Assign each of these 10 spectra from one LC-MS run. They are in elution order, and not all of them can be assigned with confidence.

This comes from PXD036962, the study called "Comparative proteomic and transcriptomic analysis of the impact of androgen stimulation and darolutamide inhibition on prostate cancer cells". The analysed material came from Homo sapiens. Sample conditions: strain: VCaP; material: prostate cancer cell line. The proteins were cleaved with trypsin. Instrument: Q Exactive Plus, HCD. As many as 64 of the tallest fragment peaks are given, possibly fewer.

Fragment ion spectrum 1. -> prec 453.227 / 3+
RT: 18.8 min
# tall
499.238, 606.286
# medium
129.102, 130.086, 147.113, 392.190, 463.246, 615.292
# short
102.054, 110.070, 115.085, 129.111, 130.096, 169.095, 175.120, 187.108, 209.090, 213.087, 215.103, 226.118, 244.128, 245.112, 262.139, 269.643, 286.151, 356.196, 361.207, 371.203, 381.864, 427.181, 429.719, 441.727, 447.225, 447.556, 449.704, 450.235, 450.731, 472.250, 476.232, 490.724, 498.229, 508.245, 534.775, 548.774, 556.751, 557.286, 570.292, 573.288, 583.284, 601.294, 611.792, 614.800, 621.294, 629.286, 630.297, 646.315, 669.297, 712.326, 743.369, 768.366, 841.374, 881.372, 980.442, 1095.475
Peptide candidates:
1) VDREERPDVDK	confident
Bond coverage: 9 of 10
Fragment ions:
147.11,y1 +K
262.14,y2 +D
361.21,y3 +V
476.23,y4 +D
573.29,y5 +P
429.72,y7(2+) +ER
381.86,y9(3+) +RE
215.10,b2 +VD
371.20,b3 +R
629.29,b5 +EE
441.73,b7(2+) +RP
499.24,b8(2+) +D
548.77,b9(2+) +V
606.29,b10(2+) +D
129.10,y1-H2O
130.09,y1-NH3
244.13,y2-H2O
245.11,y2-NH3
356.20,y6-H2O(2+)
621.29,y10-NH3(2+)
768.37,b6-NH3
980.44,b8-NH3
490.72,b8-NH3(2+)
187.11,a2
601.29,a5
447.23,precursor-H2O(3+)
447.56,precursor-NH3(3+)
213.09,internal-PD
286.15,internal-RE
427.18,internal-PDVD
498.23,internal-ERPD
102.05,E immonium

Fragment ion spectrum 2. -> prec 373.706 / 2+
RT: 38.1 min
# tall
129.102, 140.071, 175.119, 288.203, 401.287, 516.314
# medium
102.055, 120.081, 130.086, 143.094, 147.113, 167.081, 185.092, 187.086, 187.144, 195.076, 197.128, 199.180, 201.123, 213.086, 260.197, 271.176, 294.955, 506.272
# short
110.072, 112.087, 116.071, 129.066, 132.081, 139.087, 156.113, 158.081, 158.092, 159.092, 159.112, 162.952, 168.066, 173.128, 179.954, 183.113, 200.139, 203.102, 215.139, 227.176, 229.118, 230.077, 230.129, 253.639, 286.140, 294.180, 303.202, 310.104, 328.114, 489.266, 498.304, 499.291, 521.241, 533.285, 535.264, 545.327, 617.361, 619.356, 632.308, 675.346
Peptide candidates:
1) EKGEVGK	leaning
2) EKGEGVK	doubtful
The evidence is split between these peptides.
Fragment ions (best match):
147.11,y1 +K
303.20,y3 +VG
489.27,y5 +GE
617.36,y6 +K
129.10,y1-H2O
130.09,y1-NH3
102.06,a1

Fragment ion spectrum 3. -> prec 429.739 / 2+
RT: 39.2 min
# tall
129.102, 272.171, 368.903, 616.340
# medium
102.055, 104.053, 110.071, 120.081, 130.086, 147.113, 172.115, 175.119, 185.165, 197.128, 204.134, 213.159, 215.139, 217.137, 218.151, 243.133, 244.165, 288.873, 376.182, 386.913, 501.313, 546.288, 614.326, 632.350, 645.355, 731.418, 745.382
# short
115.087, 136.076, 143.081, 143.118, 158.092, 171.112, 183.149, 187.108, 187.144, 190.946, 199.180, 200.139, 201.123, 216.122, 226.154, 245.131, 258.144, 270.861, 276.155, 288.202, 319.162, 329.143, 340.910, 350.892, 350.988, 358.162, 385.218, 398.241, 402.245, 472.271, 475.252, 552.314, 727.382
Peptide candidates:
1) LEDVNIR	confident
Bond coverage: 6 of 6
Fragment ions:
175.12,y1 +R
288.20,y2 +I
402.25,y3 +N
501.31,y4 +V
616.34,y5 +D
745.38,y6 +E
243.13,b2 +LE
358.16,b3 +D
158.09,y1-NH3
385.22,y3-NH3
215.14,a2
329.14,internal-DVN
102.06,E immonium

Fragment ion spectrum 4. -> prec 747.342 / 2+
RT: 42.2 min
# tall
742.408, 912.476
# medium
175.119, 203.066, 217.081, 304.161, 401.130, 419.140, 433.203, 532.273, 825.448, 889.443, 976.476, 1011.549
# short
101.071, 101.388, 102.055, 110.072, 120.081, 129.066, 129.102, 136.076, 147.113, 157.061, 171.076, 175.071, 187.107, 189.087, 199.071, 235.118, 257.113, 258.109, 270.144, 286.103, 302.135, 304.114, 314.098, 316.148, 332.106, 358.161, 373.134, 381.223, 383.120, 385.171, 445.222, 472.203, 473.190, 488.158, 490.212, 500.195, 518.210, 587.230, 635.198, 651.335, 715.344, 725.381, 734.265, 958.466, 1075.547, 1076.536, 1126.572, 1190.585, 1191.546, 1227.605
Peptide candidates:
1) SDTDVSM(+15.99)PLVEER	confident
Bond coverage: 10 of 12
Fragment ions:
175.12,y1 +R
304.16,y2 +E
433.20,y3 +E
532.27,y4 +V
742.41,y6 +PL
889.44,y7 +M(+15.99)
445.22,y7(2+)
976.48,y8 +S
1075.55,y9 +V
203.07,b2 +SD
304.11,b3 +T
419.14,b4 +D
518.21,b5 +V
725.38,y6-NH3
825.45,y7-CH4SO
912.48,y8-CH4SO
958.47,y8-H2O
1011.55,y9-CH4SO
1126.57,y10-CH4SO
286.10,b3-H2O
401.13,b4-H2O
500.20,b5-H2O
587.23,b6-H2O
734.27,b7-H2O
175.07,a2
490.21,a5
715.34,precursor-CH4SO(2+)
187.11,internal-VS
189.09,internal-DT-CO
199.07,internal-DT-H2O
217.08,internal-DT
302.14,internal-DVS
314.10,internal-DTD-H2O
316.15,internal-TDV
332.11,internal-DTD
358.16,internal-VEE
102.06,E immonium

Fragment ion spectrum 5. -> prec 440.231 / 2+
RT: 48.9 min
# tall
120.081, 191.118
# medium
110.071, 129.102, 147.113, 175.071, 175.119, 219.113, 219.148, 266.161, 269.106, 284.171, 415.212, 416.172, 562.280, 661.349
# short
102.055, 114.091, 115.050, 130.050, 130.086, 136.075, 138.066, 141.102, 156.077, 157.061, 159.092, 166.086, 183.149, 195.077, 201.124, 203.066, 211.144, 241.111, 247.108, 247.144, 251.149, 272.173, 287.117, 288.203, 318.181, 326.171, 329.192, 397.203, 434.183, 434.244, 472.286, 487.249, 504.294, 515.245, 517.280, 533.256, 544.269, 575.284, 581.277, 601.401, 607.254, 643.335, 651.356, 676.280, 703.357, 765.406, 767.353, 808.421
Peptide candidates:
1) AFVFMHK	confident
Bond coverage: 6 of 6
Fragment ions:
147.11,y1 +K
284.17,y2 +H
415.21,y3 +M
562.28,y4 +F
661.35,y5 +V
808.42,y6 +F
219.11,b2 +AF
318.18,b3 +V
129.10,y1-H2O
130.09,y1-NH3
266.16,y2-H2O
397.20,y3-H2O
544.27,y4-H2O
191.12,a2
219.15,internal-FV-CO
241.11,internal-MH-CO
247.14,internal-FV
269.11,internal-MH
416.17,internal-FMH
515.25,internal-VFMH
110.07,H immonium
120.08,F immonium

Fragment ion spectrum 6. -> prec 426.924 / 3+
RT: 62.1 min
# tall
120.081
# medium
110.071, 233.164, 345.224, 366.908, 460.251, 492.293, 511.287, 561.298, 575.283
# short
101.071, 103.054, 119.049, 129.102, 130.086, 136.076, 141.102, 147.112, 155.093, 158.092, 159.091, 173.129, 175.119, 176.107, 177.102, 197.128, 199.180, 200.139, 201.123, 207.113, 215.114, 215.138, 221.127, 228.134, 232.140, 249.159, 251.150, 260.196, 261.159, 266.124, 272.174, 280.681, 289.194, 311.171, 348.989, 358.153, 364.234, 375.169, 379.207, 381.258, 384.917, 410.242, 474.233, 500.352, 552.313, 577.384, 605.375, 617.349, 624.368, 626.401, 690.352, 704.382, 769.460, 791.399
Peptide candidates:
1) LIHQLLTDIGR	confident
Bond coverage: 8 of 10
Fragment ions:
175.12,y1 +R
232.14,y2 +G
345.22,y3 +I
460.25,y4 +D
561.30,y5 +T
364.23,b3 +LIH
492.29,b4 +Q
605.38,b5 +L
158.09,y1-NH3
215.11,y2-NH3
769.46,y7-H2O
199.18,a2
577.38,a5
379.21,internal-IHQ
101.07,Q immonium
110.07,H immonium

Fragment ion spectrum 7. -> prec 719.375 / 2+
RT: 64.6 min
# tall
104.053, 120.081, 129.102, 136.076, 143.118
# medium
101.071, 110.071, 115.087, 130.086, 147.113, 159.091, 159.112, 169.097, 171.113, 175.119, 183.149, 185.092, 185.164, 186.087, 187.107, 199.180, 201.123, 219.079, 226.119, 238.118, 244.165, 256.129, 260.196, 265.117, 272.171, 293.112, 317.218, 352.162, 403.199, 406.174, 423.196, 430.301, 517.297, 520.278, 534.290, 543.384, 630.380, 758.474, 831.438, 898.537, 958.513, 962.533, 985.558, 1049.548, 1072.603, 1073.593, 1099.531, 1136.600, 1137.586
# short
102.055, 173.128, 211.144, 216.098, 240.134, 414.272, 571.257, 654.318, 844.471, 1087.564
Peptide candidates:
1) GLMSSGM(+15.99)SQLIGLK	confident
Bond coverage: 9 of 13
Fragment ions:
147.11,y1 +K
260.20,y2 +L
317.22,y3 +G
430.30,y4 +I
543.38,y5 +L
758.47,y7 +SQ
962.53,y9 +GM(+15.99)
1136.60,y11 +SS
171.11,b2 +GL
129.10,y1-H2O
130.09,y1-NH3
898.54,y9-CH4SO
1072.60,y11-CH4SO
143.12,a2
101.07,Q immonium
104.05,M immonium

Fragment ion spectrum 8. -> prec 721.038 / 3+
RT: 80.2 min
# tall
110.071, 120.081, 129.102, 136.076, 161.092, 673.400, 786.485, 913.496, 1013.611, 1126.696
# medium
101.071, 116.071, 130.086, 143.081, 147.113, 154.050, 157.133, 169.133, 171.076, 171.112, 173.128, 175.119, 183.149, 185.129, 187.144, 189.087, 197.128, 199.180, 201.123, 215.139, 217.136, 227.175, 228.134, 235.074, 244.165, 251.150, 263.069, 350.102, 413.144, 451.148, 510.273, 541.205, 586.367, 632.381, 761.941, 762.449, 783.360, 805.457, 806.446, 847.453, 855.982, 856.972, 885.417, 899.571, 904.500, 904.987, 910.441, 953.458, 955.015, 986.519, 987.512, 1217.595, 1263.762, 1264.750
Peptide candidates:
1) TSM(+15.99)DTSSTAHLNLISNLLAR	confident
Bond coverage: 13 of 19
Fragment ions:
175.12,y1 +R
586.37,y5
673.40,y6 +S
786.49,y7 +I
899.57,y8 +L
1013.61,y9 +N
1126.70,y10 +L
1263.76,y11 +H
632.38,y11(2+)
761.94,y14(2+) +STA
805.46,y15(2+) +S
855.98,y16(2+) +T
913.50,y17(2+) +D
189.09,b2 +TS
451.15,b4 +M(+15.99)D
904.50,y17-H2O(2+)
904.99,y17-NH3(2+)
171.08,b2-H2O
161.09,a2
157.13,internal-LA-CO
173.13,internal-IS-CO
185.13,internal-LA
199.18,internal-LI-CO
201.12,internal-IS
227.18,internal-LI
228.13,internal-LN
235.07,internal-SM(+15.99)
251.15,internal-HL
263.07,internal-M(+15.99)D
350.10,internal-SM(+15.99)D
110.07,H immonium
762.45,y14(2+)+i

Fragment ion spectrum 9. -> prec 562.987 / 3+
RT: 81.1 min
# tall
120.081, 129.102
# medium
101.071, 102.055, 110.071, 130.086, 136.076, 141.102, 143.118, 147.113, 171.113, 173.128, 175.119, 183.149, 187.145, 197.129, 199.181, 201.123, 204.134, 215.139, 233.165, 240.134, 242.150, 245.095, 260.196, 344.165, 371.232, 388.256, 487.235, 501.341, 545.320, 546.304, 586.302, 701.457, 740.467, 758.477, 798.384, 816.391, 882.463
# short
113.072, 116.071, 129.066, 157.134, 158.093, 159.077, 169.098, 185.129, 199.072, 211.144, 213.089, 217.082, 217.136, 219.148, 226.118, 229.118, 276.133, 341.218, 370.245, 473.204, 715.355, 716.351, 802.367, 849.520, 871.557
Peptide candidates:
1) KNPM(+15.99)VETLGTVLQLK	confident
Bond coverage: 9 of 14
Fragment ions:
147.11,y1 +K
260.20,y2 +L
388.26,y3 +Q
501.34,y4 +L
701.46,y6 +TV
758.48,y7 +G
871.56,y8 +L
487.24,b4
586.30,b5 +V
816.39,b7 +ET
129.10,y1-H2O
130.09,y1-NH3
370.25,y3-H2O
371.23,y3-NH3
740.47,y7-H2O
226.12,b2-NH3
113.07,b2-H2O(2+)
798.38,b7-H2O
341.22,internal-VLQ
344.17,internal-PM(+15.99)V
473.20,internal-PM(+15.99)VE
101.07,Q immonium
102.06,E immonium

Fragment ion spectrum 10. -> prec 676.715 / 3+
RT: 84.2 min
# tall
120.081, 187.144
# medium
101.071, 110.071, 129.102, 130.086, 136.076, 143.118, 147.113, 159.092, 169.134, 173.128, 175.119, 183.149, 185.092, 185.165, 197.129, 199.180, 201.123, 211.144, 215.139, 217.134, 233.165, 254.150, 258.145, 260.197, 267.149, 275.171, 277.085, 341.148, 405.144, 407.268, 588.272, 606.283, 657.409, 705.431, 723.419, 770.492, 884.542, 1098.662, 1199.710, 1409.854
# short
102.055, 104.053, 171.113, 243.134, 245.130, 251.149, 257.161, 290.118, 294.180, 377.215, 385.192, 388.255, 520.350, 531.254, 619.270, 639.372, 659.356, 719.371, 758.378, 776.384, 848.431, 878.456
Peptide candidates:
1) TLM(+15.99)EQPLTTLNIHLFIK	confident
Bond coverage: 11 of 16
Fragment ions:
147.11,y1 +K
260.20,y2 +I
407.27,y3 +F
520.35,y4 +L
657.41,y5 +H
770.49,y6 +I
884.54,y7 +N
1098.66,y9 +TL
1199.71,y10 +T
1409.85,y12 +PL
705.43,y12(2+)
215.14,b2 +TL
619.27,b5 +M(+15.99)EQ
129.10,y1-H2O
130.09,y1-NH3
197.13,b2-H2O
187.14,a2
183.15,internal-PL-CO
211.14,internal-PL
251.15,internal-IH
277.09,internal-M(+15.99)E
405.14,internal-M(+15.99)EQ
101.07,Q immonium
102.06,E immonium
104.05,M immonium
110.07,H immonium
120.08,F immonium